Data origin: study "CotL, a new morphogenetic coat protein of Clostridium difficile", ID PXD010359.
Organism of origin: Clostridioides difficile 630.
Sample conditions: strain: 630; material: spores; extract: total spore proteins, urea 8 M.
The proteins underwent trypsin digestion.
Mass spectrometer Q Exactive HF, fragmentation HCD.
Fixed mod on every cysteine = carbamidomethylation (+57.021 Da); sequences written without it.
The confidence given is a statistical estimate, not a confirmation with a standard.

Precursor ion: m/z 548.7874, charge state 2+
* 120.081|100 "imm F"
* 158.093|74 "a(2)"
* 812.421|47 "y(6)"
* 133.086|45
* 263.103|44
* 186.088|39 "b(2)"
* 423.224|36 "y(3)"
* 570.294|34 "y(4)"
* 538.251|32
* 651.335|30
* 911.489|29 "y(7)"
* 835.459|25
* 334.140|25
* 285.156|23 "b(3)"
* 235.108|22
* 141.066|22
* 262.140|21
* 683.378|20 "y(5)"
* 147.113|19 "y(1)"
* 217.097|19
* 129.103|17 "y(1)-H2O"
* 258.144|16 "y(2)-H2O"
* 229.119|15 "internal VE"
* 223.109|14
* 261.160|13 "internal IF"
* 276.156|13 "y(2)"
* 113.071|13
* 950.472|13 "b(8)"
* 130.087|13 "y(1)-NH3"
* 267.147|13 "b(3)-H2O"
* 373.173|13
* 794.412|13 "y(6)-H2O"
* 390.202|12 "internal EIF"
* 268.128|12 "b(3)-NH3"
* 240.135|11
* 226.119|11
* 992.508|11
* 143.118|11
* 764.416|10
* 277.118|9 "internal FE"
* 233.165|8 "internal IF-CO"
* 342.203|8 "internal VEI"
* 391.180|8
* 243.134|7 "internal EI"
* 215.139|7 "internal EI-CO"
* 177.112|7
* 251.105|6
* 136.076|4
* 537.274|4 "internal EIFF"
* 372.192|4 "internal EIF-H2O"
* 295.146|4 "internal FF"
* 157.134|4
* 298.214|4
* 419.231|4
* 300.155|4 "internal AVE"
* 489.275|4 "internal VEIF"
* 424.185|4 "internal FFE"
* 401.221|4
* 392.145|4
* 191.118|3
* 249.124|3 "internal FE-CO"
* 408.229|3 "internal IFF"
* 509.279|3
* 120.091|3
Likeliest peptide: NAVEIFFEK, high, 99%
Modified residues: none | Elemental formula: C52H77N11O15 | Error: +0.2 ppm | Bond coverage: 7 of 8 | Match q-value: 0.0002 | Source protein: uroporphyrinogen-III C-methyltransferase (cobA + hemD, Q180R8) | Precursor neutral mass: 1095.560 Da
Likely interfering peptide: FDAIIFEDK/2 at m/z 549.28, with y(2) 262.140, b(2) 263.103, b(3) 334.140, y(3) 391.180, y(4) 538.251, y(5) 651.335, y(6) 764.416, y(7) 835.459